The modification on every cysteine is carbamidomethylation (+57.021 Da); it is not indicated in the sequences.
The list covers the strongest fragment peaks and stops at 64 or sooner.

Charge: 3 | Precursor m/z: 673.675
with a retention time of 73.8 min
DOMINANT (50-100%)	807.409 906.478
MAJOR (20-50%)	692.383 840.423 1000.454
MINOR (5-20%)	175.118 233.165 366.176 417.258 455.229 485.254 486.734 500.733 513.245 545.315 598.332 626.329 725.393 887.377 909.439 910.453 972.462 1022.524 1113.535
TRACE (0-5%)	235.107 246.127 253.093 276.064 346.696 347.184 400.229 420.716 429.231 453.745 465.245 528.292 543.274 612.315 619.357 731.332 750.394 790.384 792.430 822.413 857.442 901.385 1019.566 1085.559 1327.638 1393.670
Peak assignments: 175.118 (y1 +R), 417.258 (y2 +K(gg)), 545.315 (y3 +Q), 692.383 (y4 +F), 346.696 (y4++), 807.409 (y5 +D), 906.478 (y6 +V), 453.745 (y6++), 1019.566 (y7 +I), 1393.670 (y10 +VDC), 822.413 (y12++ +HI), 513.245 (b4), 626.329 (b5 +I), 725.393 (b6 +V), 840.423 (b7 +D), 420.716 (b7++), 1000.454 (b8 +C), 500.733 (b8++), 1113.535 (b9 +I), 1327.638 (b11 +VD), 400.229 (y2-NH3), 528.292 (y3-NH3), 790.384 (y5-NH3), 233.165 (a2), 485.254 (a4), 598.332 (a5), 972.462 (a8), 253.093 (internal DH), 276.064 (internal DC), 366.176 (internal DHI), 465.245 (internal DHIV)
Best candidate: LFDHIVDCIVDFQK(gg)R (prob. 99%)
Bond coverage: 12 of 14
Protein match: Hexokinase-3 (Hk3, Q3TRM8)
Taxon: Mus musculus
Observed mass: 2018.003 Da

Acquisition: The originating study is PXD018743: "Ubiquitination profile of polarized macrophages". The sample under study is from Mus musculus. Sample details: material: macrophages; treatment: lipopolysaccharide; extract: K-ε-GG ubiquitin remnant peptide enrichment. Proteins were subjected to digestion with trypsin. Instrument: Q Exactive (fragmentation by HCD).